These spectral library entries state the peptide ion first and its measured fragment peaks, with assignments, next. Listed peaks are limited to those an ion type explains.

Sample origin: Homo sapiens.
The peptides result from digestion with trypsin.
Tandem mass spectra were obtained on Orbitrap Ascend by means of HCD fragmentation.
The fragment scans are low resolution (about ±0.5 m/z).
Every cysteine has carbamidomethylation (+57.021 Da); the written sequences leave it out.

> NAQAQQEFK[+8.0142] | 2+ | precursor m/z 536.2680
137.15 80 y1-H2O
155.09 207 y1
158.06 129 a2
302.19 93 y2
314.07 66 b3
413.27 66 y3-H2O
434.75 122 y7-H2O^2
527.34 89 precursor-H2O^2
542.29 82 y4-NH3
559.41 102 y4
670.44 89 y5-NH3
687.42 96 y5
758.45 354 y6
868.57 67 y7-H2O
869.47 154 y7-NH3
886.52 160 y7
899.46 60 b8-H2O
917.48 999 b8
Confidence: 0.99